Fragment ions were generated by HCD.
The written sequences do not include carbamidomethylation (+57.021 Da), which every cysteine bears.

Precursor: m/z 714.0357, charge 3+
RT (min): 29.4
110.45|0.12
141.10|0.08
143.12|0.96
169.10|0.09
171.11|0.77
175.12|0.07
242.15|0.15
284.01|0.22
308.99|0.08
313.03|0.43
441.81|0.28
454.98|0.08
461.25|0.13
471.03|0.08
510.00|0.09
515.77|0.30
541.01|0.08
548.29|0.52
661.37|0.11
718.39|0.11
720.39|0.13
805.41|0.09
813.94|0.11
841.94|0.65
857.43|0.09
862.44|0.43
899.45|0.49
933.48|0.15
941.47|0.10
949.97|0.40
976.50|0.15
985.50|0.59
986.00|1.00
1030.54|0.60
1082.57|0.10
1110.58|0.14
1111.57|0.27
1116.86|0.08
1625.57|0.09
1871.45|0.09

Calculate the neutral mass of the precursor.
Neutral mass = 3 × (m/z − 1.00728) = 2139.085 Da.

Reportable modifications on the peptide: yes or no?
None.

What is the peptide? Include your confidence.
AVATDGGERPGVPAGSGLSASQR
Confidence: 99%

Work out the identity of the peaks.
PA-28 internal (141.10); a2 (143.12); PA internal (169.10); b2 (171.11); y1 (175.12); b3 (242.15); y4 (461.25); y11^2 (515.77); y5 (548.29); y6 (661.37); y7 (718.39); y15^2 (720.39); y8 (805.41); y18^2 (841.94); b9 (857.43); y9 (862.44); y19^2 (899.45); y10 (933.48); y20-17^2 (941.47); y20^2 (949.97); y21-18^2 (976.50); y21^2 (985.50); y21^2 M+1 (986.00); y11 (1030.54); a12 (1082.57); b12 (1110.58)

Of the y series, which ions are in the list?
y1, y4, y5, y6, y7, y8, y9, y10, y11, y15, y18, y19, y20 and y21.